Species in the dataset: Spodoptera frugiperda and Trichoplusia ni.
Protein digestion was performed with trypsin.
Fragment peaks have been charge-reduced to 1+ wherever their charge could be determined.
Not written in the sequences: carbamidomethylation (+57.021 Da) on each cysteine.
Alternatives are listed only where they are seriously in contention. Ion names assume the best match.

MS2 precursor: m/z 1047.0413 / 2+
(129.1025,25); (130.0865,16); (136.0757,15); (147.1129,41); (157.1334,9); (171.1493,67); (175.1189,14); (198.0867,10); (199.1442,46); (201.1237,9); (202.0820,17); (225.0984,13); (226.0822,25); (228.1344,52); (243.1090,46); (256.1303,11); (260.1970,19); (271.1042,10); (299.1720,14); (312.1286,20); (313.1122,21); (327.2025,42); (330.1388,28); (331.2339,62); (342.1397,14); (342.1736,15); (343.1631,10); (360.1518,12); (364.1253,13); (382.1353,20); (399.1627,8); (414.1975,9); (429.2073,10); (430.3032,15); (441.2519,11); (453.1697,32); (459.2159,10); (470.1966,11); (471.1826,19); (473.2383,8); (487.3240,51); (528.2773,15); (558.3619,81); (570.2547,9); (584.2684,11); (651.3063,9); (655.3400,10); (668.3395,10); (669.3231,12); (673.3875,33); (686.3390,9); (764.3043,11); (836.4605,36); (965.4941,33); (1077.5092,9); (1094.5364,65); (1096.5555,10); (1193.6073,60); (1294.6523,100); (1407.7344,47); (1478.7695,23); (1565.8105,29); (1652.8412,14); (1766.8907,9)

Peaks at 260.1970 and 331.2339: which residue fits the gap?
That is a gap of 71.0369, so it matches alanine (A) (residue mass 71.0371).

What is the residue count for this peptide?
Its length is 20 residues.

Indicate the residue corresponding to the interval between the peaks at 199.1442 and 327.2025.
With a residue mass of 128.0586, glutamine (Q) matches the gap of 128.0583.

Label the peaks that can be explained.
147.1129,y1 +K
260.1970,y2 +I
331.2339,y3 +A
430.3032,y4 +V
487.3240,y5 +G
558.3619,y6 +A
673.3875,y7 +D
965.4941,y9 +EY
1094.5364,y10 +E
1193.6073,y11 +V
1294.6523,y12 +T
1407.7344,y13 +L
1478.7695,y14 +A
1565.8105,y15 +S
1652.8412,y16 +S
1766.8907,y17 +N
199.1442,b2 +VV
327.2025,b3 +Q
528.2773,b5 +NS
129.1025,y1-H2O
130.0865,y1-NH3
1077.5092,y10-NH3
668.3395,b7-H2O
669.3231,b7-NH3
171.1493,a2
201.1237,int. TV
202.0820,int. NS
228.1344,int. VQ
243.1090,int. QN
299.1720,int. AGVA
312.1286,int. QNS-H2O
330.1388,int. QNS
343.1631,int. DAGV
360.1518,int. NSSA
429.2073,int. VQNS
136.0757,imm(Y)

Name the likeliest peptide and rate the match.
1) VVQNSSALTVEEYDAGVAIK: high, 99%

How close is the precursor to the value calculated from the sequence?
The expected m/z is 1047.0417, making the error -0.4 ppm.

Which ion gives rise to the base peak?
The identity of the m/z 1294.6523 peak is y12: the last 12 residues (TVEEYDAGVAIK), charge 1+.

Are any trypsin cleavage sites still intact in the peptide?
There are none.

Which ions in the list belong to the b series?
b2, b3 and b5.